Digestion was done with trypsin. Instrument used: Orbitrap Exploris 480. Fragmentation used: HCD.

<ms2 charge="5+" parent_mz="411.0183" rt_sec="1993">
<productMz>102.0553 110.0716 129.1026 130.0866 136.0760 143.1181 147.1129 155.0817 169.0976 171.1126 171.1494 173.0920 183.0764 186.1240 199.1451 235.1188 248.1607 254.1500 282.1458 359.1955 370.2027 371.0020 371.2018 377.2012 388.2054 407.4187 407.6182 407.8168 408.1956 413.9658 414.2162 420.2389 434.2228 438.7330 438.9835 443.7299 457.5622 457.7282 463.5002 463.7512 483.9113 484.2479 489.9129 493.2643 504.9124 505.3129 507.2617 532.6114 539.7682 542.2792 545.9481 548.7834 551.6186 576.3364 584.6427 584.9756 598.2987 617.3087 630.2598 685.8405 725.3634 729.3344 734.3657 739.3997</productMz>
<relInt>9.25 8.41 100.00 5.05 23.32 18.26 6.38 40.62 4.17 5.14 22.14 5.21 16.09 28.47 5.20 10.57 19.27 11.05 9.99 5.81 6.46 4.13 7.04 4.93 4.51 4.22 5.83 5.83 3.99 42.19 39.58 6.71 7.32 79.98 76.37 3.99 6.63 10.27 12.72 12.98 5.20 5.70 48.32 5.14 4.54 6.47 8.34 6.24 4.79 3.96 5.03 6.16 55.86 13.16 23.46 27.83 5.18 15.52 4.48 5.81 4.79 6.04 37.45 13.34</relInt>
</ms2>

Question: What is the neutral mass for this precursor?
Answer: 2050.055 Da, where the mass equals 5 times (m/z − 1.00728).

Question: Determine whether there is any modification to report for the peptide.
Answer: No, none to report.

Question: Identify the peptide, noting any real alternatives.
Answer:
* EAVVGKPHHEEVYAKETK (confidence 99%)

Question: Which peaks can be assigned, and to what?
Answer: 147.11 -> y1 | 248.16 -> y2 | 377.20 -> y3 | 576.34 -> y5 | 739.40 -> y6 | 370.20 -> y6^2+ | 548.78 -> y9^2+ | 617.31 -> y10^2+ | 685.84 -> y11^2+ | 457.56 -> y11^3+ | 734.37 -> y12^2+ | 489.91 -> y12^3+ | 532.61 -> y13^3+ | 551.62 -> y14^3+ | 584.64 -> y15^3+ | 371.00 -> y16^5+ | 129.10 -> y1-H2O | 130.09 -> y1-NH3 | 359.20 -> y3-H2O | 725.36 -> y12-H2O^2+ | 183.08 -> b2-H2O | 282.15 -> b3-H2O | 598.30 -> b11-H2O^2+ | 102.06 -> a1 | 173.09 -> a2 | 407.42 -> p-H2O^5+ | 420.24 -> internal GKPH | 630.26 -> internal PHHEE | 729.33 -> internal PHHEEV | 110.07 -> Imm-H | 136.08 -> Imm-Y | 371.20 -> y16^5+ iso1 | 407.62 -> p-H2O^5+ iso1 | 407.82 -> p-H2O^5+ iso2 | 584.98 -> y15^3+ iso1